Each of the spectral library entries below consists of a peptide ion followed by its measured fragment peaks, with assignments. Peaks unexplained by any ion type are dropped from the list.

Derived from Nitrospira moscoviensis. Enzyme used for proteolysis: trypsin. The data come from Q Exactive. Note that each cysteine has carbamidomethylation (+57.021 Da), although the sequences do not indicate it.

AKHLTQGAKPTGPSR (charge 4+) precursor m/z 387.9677
614.3232 Th / 100.0 y6, 110.0711 Th / 63.5 imm. H, 175.1182 Th / 53.5 y1, 416.2224 Th / 47.0 y4, 517.2717 Th / 33.3 y5
359.2024 Th / 25.3 y3, 200.1385 Th / 24.4 b2, 319.1868 Th / 16.9 b3-H2O, 596.3148 Th / 15.3 y6-H2O, 180.1040 Th / 13.9 y3²⁺
491.2625 Th / 13.1 y10-NH3²⁺, 307.6642 Th / 12.2 y6²⁺, 262.1479 Th / 11.3 y2, 337.1935 Th / 9.6 b3, 450.2805 Th / 8.1 b4
490.7659 Th / 8.0 y10-H2O²⁺, 435.7375 Th / 7.9 y9²⁺, 158.0909 Th / 7.7 y1-NH3, 257.1600 Th / 7.4 GAK internal, 499.2585 Th / 6.6 y5-H2O
360.1986 Th / 6.5 b7-NH3²⁺, 342.1748 Th / 5.6 y3-NH3, 112.0860 Th / 4.9 imm. R-NH3, 267.1615 Th / 4.5 b5-H2O²⁺
Posterior probability: 99%

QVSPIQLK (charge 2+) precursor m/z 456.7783
86.0965 Th / 100.0 imm. L/I, 70.0655 Th / 89.3 imm. P, 72.0812 Th / 45.2 imm. V, 129.1015 Th / 35.3 y1-H2O, 84.0808 Th / 27.9 imm. K-NH3
147.1123 Th / 25.4 y1, 101.0708 Th / 21.1 a1, 299.6983 Th / 15.0 y5²⁺, 84.0446 Th / 14.8 imm. Q-NH3, 130.0857 Th / 14.4 y1-NH3
200.1385 Th / 12.9 a2, 339.1994 Th / 10.1 PIQ internal, 501.3349 Th / 8.9 y4, 685.4180 Th / 8.4 y6, 447.7725 Th / 8.3 parent-H2O²⁺
598.3865 Th / 8.3 y5, 298.1377 Th / 7.0 b3-NH3, 371.2330 Th / 6.5 y3-NH3, 426.2300 Th / 4.5 SPIQ internal, 635.3494 Th / 4.2 b6-H2O
260.1952 Th / 4.1 y2, 370.2424 Th / 3.8 y3-H2O, 507.2928 Th / 3.8 b5-H2O, 452.2841 Th / 3.6 PIQL internal, 228.1339 Th / 3.5 b2
210.1217 Th / 3.4 b2-H2O
Posterior probability: 98%

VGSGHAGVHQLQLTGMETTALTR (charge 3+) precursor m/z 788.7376
465.7284 Th / 100.0 b10²⁺, 1080.5287 Th / 95.4 y10, 979.4824 Th / 93.8 y9, 586.2994 Th / 72.6 b12²⁺, 802.3884 Th / 47.6 b9
1193.6178 Th / 45.8 y11, 410.2148 Th / 41.5 a5, 662.3809 Th / 38.2 y6, 522.2693 Th / 37.9 b11²⁺, 791.4210 Th / 36.2 y7
1321.6625 Th / 30.9 y12, 401.6978 Th / 23.6 b9²⁺, 922.4608 Th / 22.9 y8, 930.4474 Th / 18.3 b10, 175.1170 Th / 17.7 y1
665.3340 Th / 17.1 b8, 1043.5323 Th / 16.0 b11, 1304.6499 Th / 15.7 y12-NH3, 1434.7513 Th / 15.5 y13, 509.2463 Th / 14.6 b6
561.3329 Th / 14.5 y5, 242.1485 Th / 14.3 QL internal, 387.7009 Th / 13.9 y7-NH3²⁺, 456.7225 Th / 11.9 b10-H2O²⁺, 438.2078 Th / 11.9 b5
276.1648 Th / 11.6 y2, 637.3370 Th / 10.3 a8, 266.1234 Th / 9.3 HQ internal, 577.7863 Th / 9.0 b12-NH3²⁺, 566.2671 Th / 8.2 b7
642.8440 Th / 8.0 b13²⁺, 481.2526 Th / 7.9 a6, 460.2874 Th / 7.6 y4, 214.1518 Th / 7.5 QL-CO internal, 370.2077 Th / 7.0 QLQ internal
774.3958 Th / 6.6 y7-NH3, 961.4722 Th / 6.5 y9-H2O, 259.1394 Th / 6.5 y2-NH3, 721.8812 Th / 6.3 b15²⁺, 1303.6553 Th / 5.9 y12-H2O
294.1562 Th / 5.7 GVH internal
Posterior probability: 99%

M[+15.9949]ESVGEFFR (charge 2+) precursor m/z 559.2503
655.3161 Th / 100.0 y5, 841.4144 Th / 80.2 y7, 277.0838 Th / 52.7 b2, 754.3839 Th / 50.7 y6, 249.0888 Th / 48.6 a2
175.1181 Th / 36.8 y1, 469.2531 Th / 36.3 y3, 259.0730 Th / 32.3 b2-H2O, 120.0803 Th / 20.5 imm. F, 346.1043 Th / 18.1 b3-H2O
213.0855 Th / 17.9 b2-CH4SO, 364.1162 Th / 15.2 b3, 84.0445 Th / 14.3 imm. E-H2O, 305.1595 Th / 14.1 y2-NH3, 334.1385 Th / 12.3 GEF internal
322.1865 Th / 11.7 y2, 102.0548 Th / 10.4 imm. E, 970.4595 Th / 10.1 y8, 300.1182 Th / 10.0 b3-CH4SO, 598.2964 Th / 9.5 y4
187.0704 Th / 8.4 GE internal, 452.2231 Th / 8.0 y3-NH3, 159.1119 Th / 6.1 SV-CO internal, 638.2884 Th / 6.1 y5-NH3, 158.0918 Th / 5.9 y1-NH3
527.2496 Th / 5.7 parent-CH4SO²⁺, 120.0475 Th / 4.3 a1, 267.1479 Th / 4.3 FF-CO internal, 112.0868 Th / 3.9 imm. R-NH3, 295.1428 Th / 3.8 FF internal
159.0761 Th / 3.7 GE-CO internal, 277.1144 Th / 3.4 EF internal, 169.0960 Th / 3.3 SV-H2O internal, 445.1697 Th / 3.2 b4-H2O, 637.3093 Th / 3.2 y5-H2O
187.1067 Th / 3.2 SV internal
Posterior probability: 99%

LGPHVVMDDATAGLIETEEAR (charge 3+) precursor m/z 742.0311
847.4130 Th / 100.0 y7, 734.3184 Th / 78.4 y6, 175.1183 Th / 67.5 y1, 1017.5136 Th / 58.9 y9, 605.2855 Th / 48.1 y5
246.1547 Th / 47.8 y2, 559.7675 Th / 47.3 b11-H2O²⁺, 964.4543 Th / 37.4 b9, 1264.5991 Th / 26.2 b13, 603.3632 Th / 25.5 b6
849.4311 Th / 25.3 b8, 1035.5005 Th / 20.8 b10, 716.3141 Th / 19.8 y6-H2O, 568.7719 Th / 17.1 b11²⁺, 405.2219 Th / 16.5 b4
504.2942 Th / 15.8 b5, 623.7949 Th / 15.1 b13-H2O²⁺, 375.1973 Th / 15.0 y3, 483.2356 Th / 14.7 b9²⁺ isotope, 1189.5652 Th / 14.4 b12-H2O
688.3402 Th / 13.4 y13²⁺, 960.4962 Th / 13.1 y8, 482.7297 Th / 12.5 b9²⁺, 1088.5537 Th / 12.4 y10, 595.2891 Th / 12.4 b12-H2O²⁺
Posterior probability: 99%